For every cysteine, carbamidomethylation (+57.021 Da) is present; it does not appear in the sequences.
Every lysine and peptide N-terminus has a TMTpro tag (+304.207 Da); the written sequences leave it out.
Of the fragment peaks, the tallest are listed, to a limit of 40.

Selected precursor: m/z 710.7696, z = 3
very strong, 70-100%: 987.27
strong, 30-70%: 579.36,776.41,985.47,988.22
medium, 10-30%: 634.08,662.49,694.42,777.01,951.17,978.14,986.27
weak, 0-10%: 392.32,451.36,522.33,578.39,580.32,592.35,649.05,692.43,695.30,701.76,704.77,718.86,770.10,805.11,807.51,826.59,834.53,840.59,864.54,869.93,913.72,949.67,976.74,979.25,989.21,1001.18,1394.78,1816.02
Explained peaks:
m/z 451.36: y_1 +K
m/z 522.33: y_2 +A
m/z 579.36: y_3 +G
m/z 694.42: y_4 +D
m/z 807.51: y_5 +L
m/z 864.54: y_6 +G
m/z 649.05: y_7 2+ +K
m/z 770.10: y_9 2+ +LE
m/z 826.59: y_10 2+ +L
m/z 869.93: y_11 2+ +S
m/z 392.32: b_1 +S
m/z 592.35: b_3 +SL
m/z 834.53: b_5 +LE
m/z 634.08: b_6 2+ +K
m/z 662.49: b_7 2+ +G
m/z 718.86: b_8 2+ +L
m/z 776.41: b_9 2+ +D
m/z 805.11: b_10 2+ +G
m/z 840.59: b_11 2+ +A
m/z 580.32: y_3 iso1
m/z 695.30: y_4 iso1
Putative peptide: SSLLEKGLDGAK (99%)
Calculated mass: 2129.2878 Da | Matched intensity: 42% | Cleavages seen: 10 of 11 | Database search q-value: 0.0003 | Organism: Homo sapiens | Observed mass: 2129.287 Da | Residues whose order the peaks leave open: L4-E5

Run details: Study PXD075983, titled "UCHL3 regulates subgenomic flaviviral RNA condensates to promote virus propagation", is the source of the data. This one is from Homo sapiens. Sample conditions: strain: HEK293; material: streptavidin pulldown of cell lysate; extract: biotinylated proteins (BASU proximity labelling, streptavidin enrichment); mixed conditions: ZIKV sfRNA-BoxB or control RNA motif, Zika virus or mock infection. The digesting enzyme was trypsin. Spectra from Q Exactive HF, fragmentation method CID. Fragment tolerance: 0.5 m/z.